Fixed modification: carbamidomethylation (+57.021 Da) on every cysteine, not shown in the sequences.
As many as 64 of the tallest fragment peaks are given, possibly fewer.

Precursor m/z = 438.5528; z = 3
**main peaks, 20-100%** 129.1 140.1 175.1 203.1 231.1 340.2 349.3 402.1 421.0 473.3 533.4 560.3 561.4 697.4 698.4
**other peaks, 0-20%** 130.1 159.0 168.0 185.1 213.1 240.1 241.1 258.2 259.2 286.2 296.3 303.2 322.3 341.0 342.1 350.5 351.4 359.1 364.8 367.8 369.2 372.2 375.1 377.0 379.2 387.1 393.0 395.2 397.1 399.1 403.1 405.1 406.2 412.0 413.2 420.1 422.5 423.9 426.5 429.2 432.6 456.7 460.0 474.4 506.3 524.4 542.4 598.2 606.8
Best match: TEEEKHSAVQR
ID confidence: near certain
Mods: none | Calculated monoisotopic mass: 1312.6371 Da | Bond coverage: 9 of 10 | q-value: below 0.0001 | Order taken from the database: none
Identified fragments: 175.1 -> y1 | 203.1 -> a2 | 213.1 -> b2-H2O | 231.1 -> b2 | 286.2 -> y2-NH3 | 303.2 -> y2 | 349.3 -> y6 2+ | 413.2 -> y7 2+ | 421.0 -> b7 2+ | 456.7 -> b8 2+ | 473.3 -> y4 | 506.3 -> b9 2+ | 542.4 -> y9 2+ | 560.3 -> y5 | 561.4 -> y5 isotope | 606.8 -> y10 2+ | 697.4 -> y6 | 698.4 -> y6 isotope

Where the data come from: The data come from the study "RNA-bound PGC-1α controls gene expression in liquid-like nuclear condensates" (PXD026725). Sample source (organism): Mus musculus. The study asks how the C-terminal domain of the transcriptional coactivator PGC-1α binds RNA and assembles protein complexes in muscle cells. Recombinant His-tagged PGC-1α CTD was used to pull down interacting proteins from C2C12 myotube nuclear extracts, with or without RNase treatment, against no-bait controls; TMT proteomics was also performed. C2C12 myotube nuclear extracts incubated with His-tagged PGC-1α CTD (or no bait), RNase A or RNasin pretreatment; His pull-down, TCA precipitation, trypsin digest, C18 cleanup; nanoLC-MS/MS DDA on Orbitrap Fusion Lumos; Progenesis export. The protein sample was treated with trypsin for digestion. MS2 resolution: low (0.5 m/z tolerance).